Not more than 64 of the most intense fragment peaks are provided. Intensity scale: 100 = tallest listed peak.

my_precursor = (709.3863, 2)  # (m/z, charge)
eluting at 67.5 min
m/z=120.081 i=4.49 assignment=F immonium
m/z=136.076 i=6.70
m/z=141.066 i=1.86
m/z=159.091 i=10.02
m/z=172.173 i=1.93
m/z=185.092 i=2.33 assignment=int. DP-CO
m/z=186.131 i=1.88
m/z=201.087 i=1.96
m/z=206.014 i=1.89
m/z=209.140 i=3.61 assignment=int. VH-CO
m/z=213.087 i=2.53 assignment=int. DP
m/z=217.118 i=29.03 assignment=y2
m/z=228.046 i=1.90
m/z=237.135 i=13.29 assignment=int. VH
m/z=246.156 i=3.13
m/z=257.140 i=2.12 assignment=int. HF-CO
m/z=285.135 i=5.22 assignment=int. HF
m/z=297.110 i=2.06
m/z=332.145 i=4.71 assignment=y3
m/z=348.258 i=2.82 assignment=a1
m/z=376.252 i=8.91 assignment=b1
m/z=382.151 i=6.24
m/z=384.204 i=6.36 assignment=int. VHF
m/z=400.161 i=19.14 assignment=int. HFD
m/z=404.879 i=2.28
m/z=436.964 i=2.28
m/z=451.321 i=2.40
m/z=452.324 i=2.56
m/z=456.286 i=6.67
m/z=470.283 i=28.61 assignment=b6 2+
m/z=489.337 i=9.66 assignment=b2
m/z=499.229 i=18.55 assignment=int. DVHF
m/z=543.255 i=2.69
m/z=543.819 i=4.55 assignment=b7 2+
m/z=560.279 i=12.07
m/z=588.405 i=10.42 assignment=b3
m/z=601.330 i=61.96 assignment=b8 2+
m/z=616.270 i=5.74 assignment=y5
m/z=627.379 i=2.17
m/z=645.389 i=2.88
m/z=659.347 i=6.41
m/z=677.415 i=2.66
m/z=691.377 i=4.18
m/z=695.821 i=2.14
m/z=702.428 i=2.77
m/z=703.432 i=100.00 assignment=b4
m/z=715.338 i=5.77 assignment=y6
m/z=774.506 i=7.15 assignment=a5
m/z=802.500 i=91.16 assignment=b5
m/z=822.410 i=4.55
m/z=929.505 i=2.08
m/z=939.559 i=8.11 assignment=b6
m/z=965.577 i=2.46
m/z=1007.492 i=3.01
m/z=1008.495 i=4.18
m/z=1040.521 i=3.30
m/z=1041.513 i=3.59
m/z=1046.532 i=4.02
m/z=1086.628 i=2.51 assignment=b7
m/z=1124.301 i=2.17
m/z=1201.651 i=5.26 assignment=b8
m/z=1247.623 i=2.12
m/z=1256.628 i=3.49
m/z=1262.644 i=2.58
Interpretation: (+304.21)-AIVDVHFDPT
Posterior probability: 0.99
Error: +0.5 ppm
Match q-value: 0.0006
Protein: Agrin (Agrn, A2ASQ1)
Position in protein: 1086-1095
Specificity: one end was not made by the enzyme
Order not shown by the fragments: P9-T10

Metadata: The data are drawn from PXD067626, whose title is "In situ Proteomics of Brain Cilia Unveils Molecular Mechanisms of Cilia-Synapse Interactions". The analysed material came from Mus musculus. Sample conditions: extract: streptavidin-enriched biotinylated proteins; fraction: fraction 4. The protease used was trypsin. Fragmentation by HCD.